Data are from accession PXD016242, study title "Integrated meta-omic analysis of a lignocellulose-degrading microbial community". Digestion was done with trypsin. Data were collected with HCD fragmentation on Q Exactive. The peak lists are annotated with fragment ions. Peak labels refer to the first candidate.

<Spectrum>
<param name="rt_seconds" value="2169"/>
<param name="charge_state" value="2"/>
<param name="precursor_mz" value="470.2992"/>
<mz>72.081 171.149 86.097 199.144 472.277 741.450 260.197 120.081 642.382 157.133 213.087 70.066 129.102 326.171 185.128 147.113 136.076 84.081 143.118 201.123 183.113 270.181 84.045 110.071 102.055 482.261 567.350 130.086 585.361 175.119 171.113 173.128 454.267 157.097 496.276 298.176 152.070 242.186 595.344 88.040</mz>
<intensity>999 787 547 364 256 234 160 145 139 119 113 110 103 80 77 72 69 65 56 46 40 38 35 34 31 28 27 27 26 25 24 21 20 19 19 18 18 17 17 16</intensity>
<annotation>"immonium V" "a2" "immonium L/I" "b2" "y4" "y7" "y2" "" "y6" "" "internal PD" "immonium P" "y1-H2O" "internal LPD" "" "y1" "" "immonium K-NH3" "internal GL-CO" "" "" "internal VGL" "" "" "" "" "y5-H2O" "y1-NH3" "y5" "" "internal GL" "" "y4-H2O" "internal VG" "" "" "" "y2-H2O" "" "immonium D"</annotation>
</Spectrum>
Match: VVVGLPDIK, probability 99%
Modifications: none | Calculated monoisotopic mass: 938.5801 Da | Precursor error: +4.0 ppm | Bonds covered: 6 of 8 | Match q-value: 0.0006 | Neutral mass: 938.584 Da